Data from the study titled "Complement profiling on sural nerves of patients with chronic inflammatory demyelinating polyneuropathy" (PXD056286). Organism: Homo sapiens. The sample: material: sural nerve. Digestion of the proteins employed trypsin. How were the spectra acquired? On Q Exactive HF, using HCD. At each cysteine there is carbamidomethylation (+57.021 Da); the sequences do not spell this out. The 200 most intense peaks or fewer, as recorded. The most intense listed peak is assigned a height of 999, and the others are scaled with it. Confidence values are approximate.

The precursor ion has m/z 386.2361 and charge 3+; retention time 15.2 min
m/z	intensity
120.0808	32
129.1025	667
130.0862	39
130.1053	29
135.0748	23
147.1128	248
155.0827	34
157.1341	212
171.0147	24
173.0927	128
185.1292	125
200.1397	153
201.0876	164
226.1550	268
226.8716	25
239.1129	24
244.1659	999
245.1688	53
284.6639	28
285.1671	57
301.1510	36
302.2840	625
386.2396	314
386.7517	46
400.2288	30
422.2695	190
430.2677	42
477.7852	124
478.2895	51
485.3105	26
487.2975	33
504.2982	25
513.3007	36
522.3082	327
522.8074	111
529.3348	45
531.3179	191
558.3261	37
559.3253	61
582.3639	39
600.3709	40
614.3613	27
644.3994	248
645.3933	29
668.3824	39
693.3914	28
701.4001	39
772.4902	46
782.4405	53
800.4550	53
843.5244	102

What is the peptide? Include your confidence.
IAEAKLTSVPK
P(correct): 99%
Next best: none in contention

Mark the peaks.
y(1)-H2O+ 129.1025, y(1)-NH3+ 130.0862, y(1)-H2O+ isotope 130.1053, y(1)+ 147.1128, a(2)+ 157.1341, internal AE-CO 173.0927, b(2)+ 185.1292, internal AK 200.1397, internal AE 201.0876, y(2)-H2O+ 226.1550, y(2)+ 244.1659, y(2)+ isotope 245.1688, prec+++ 386.2396, y(8)++ 422.2695, y(4)+ 430.2677, y(9)-H2O++ 477.7852, y(9)-H2O++ isotope 478.2895, a(5)+ 485.3105, b(5)+ 513.3007, y(10)++ 522.3082, y(10)++ isotope 522.8074, y(5)+ 531.3179, y(6)+ 644.3994, y(7)+ 772.4902, y(8)+ 843.5244